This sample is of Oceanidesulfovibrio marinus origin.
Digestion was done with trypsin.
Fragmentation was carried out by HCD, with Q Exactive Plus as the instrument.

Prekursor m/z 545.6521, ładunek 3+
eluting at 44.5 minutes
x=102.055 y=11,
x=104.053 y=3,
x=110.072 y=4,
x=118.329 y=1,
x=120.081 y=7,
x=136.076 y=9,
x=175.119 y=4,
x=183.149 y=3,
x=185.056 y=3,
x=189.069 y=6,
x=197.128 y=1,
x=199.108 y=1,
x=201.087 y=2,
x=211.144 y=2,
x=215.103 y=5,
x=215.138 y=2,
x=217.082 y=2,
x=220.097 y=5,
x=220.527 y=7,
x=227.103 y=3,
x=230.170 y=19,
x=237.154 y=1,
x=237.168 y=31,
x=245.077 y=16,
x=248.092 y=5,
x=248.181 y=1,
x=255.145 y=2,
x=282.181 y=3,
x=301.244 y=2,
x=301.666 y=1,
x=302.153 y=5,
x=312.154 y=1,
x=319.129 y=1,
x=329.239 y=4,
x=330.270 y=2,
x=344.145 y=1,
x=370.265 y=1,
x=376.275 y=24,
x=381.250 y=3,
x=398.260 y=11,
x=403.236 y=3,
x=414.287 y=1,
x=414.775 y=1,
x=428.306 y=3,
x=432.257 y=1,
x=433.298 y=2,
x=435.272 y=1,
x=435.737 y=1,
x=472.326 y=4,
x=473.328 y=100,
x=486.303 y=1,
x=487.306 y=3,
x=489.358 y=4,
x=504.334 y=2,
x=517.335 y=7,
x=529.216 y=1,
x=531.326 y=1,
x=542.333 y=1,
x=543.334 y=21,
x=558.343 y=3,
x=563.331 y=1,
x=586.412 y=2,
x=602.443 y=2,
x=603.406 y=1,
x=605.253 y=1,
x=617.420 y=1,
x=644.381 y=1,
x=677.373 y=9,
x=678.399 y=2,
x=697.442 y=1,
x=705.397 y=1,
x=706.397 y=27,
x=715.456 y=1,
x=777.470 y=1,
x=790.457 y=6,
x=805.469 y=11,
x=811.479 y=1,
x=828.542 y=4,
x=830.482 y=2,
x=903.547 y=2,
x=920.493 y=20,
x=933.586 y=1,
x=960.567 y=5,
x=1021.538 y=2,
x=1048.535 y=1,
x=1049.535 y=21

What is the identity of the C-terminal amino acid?
Residue: lysine (K).

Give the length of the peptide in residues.
10 residues long.

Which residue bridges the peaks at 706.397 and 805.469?
The gap comes to 99.072. The residue that fits is valine (V), residue mass 99.068.

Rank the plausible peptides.
#1 (tmt)-VVDYVDELPK(tmt)	confident, 99%

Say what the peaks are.
y1 376.275, y2 473.328, y2²⁺ 237.168, y3 586.412, y4 715.456, y5 830.482, b1 329.239, b2 428.306, b3 543.334, b4 706.397, b5 805.469, b6 920.493, b7 1049.535, y4-H2O 697.442, a1 301.244, a4 678.399, a5 777.470, a7 1021.538, int LP-CO 183.149, int LP 211.144, int VD 215.103, int DE-CO 217.082, int DE 245.077, int VDE 344.145, immonium E 102.055, immonium Y 136.076, tag ion 230.170

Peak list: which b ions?
b1, b2, b3, b4, b5, b6 and b7.

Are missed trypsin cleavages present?
Missed sites: 0.

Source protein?
Acyl-CoA synthetase (E8L03_16655, A0ABX6NL35), residues 525 to 534; the same sequence is also encoded elsewhere (other genes: 1).